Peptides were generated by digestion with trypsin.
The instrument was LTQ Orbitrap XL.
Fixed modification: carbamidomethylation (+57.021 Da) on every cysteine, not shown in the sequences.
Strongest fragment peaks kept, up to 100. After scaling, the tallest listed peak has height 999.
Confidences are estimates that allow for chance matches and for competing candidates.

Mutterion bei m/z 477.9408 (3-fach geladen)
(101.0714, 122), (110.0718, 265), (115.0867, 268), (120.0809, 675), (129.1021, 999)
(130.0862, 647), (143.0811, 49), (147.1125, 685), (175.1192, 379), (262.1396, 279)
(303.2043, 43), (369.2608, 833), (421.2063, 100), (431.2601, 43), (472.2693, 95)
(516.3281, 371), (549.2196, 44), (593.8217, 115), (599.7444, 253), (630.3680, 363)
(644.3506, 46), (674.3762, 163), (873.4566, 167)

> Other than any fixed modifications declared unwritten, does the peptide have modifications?
Nope.

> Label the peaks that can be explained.
- y1, 147.1125
- y3, 303.2043
- y4, 431.2601
- y6, 674.3762
- b3, 369.2608
- b4, 516.3281
- b5, 630.3680
- b7, 873.4566
- b10^2+, 593.8217
- y1-18, 129.1021
- y1-17, 130.0862
- prec-17^3+, 472.2693
- Q immonium, 101.0714
- F immonium, 120.0809

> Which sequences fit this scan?
- RIVFNQDKQGVK (0.99)